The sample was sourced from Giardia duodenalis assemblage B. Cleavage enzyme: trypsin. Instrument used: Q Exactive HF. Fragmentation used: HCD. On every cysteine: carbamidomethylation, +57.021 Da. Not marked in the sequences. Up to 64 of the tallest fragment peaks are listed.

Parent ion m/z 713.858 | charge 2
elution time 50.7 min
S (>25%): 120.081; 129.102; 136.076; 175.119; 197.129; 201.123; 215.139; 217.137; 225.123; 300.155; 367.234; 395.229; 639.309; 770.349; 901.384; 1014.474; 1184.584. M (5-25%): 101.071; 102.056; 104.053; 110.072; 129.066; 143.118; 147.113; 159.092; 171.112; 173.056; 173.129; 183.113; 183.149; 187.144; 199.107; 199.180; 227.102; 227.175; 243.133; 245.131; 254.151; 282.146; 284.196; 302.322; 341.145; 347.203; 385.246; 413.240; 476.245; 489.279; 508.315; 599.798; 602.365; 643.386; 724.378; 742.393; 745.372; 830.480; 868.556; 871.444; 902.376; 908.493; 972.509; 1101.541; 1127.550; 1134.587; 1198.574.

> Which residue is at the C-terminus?
R, arginine.

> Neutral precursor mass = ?
A neutral mass of 1425.701 Da follows from (m/z − 1.00728) × 2.

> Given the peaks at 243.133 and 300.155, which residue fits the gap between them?
The difference is 57.022, which corresponds to glycine (G), residue mass 57.021.

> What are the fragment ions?
a1: 102.06
imm(M): 104.05
imm(Y): 136.08
internal IG-CO: 143.12
internal IG: 171.11
y1: 175.12
internal LL-CO: 199.18
a2: 215.14
internal LM-CO: 217.14
b2-H2O: 225.12
internal LL: 227.18
b2: 243.13
internal LM: 245.13
b3-H2O: 282.15
internal IGL: 284.20
b3: 300.16
y3: 347.20
a4: 385.25
b4-H2O: 395.23
b4: 413.24
y4: 476.25
b5-H2O: 508.32
y5: 639.31
y6: 770.35
y7: 901.38
y8: 1014.47
y9: 1127.55
y10: 1184.58

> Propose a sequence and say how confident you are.
EIGLLMMYEATR
Conf.: 0.99
Other possibilities: n/a

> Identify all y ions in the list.
y1, y3, y4, y5, y6, y7, y8, y9 and y10.

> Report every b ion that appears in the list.
b2, b3 and b4.

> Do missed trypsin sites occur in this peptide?
There are none.

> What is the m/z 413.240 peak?
It is b4 at m/z 413.240: the first 4 residues (EIGL), charge 1+.